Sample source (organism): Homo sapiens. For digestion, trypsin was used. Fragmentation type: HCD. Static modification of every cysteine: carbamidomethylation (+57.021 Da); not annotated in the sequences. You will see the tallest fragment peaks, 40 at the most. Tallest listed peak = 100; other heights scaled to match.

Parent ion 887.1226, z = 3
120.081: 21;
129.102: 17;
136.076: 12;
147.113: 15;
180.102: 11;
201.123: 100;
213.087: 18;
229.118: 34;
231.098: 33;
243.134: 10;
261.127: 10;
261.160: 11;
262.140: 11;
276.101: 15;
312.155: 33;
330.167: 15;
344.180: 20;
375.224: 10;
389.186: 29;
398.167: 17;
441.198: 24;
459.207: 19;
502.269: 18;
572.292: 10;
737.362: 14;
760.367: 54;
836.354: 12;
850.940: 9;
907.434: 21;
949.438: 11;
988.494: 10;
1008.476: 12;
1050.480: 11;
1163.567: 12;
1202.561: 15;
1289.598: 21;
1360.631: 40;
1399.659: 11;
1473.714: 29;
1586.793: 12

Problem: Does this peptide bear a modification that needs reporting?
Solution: Yes. To report: oxidation on M7.

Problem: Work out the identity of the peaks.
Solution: 201.123 is a2, 760.367 is y6, 1360.631 is y12, 229.118 is b2, 312.155 is b3-H2O, 231.098 is internal TE, 389.186 is internal LM(ox)Q, 1473.714 is y13, 441.198 is b4-H2O, 1289.598 is y11, 907.434 is y7, 120.081 is imm(F), 344.180 is internal ITE, 459.207 is b4, 502.269 is internal LLM(ox)Q, 213.087 is internal TE-H2O, 129.102 is y1-H2O, 147.113 is y1, 330.167 is b3, 1202.561 is y10, 276.101 is internal M(ox)Q, 737.362 is y13^2, 1586.793 is y14, 1008.476 is y8, 262.140 is y2, 261.127 is internal LM(ox), 243.134 is internal EL, 572.292 is b5, 375.224 is y3

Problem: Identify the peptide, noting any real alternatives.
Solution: DITELLM(ox)QLLLASGHTFPCQLDK
ID confidence: very strong

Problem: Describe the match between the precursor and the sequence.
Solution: Referenced to the computed m/z of 887.1205, the error is +2.4 ppm.

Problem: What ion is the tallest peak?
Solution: Peak at m/z 201.123, assigned a2: the first 2 residues (DI), charge 1+, minus CO.